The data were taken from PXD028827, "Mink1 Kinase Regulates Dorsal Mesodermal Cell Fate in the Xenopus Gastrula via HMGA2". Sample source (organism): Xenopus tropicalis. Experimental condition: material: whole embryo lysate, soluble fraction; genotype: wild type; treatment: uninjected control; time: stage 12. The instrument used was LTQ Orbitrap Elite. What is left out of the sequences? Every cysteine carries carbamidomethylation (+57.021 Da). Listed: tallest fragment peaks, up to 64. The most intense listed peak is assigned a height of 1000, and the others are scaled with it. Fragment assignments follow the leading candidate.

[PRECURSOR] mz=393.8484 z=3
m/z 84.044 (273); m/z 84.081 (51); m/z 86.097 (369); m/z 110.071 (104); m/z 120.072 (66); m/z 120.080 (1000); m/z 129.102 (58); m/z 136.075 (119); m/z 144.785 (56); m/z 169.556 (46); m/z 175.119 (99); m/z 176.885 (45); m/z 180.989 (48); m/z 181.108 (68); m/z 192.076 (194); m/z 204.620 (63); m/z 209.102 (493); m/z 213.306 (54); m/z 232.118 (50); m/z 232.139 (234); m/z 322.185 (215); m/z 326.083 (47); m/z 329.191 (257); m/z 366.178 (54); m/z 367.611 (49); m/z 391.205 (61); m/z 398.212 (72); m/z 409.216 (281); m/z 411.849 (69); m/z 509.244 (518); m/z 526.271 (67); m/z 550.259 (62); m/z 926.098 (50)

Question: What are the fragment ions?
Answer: 175.119 -> y1; 232.139 -> y2; 329.191 -> y3; 209.102 -> b2; 322.185 -> b3; 409.216 -> b4; 398.212 -> y4-H3PO4; 526.271 -> y5-H3PO4; 391.205 -> b4-H2O; 181.108 -> a2; 84.044 -> immonium Q-NH3; 86.097 -> immonium L/I; 110.071 -> immonium H; 120.080 -> immonium F

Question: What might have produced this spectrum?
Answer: AHISFQS[Phospho]PGR
Certainty: 99%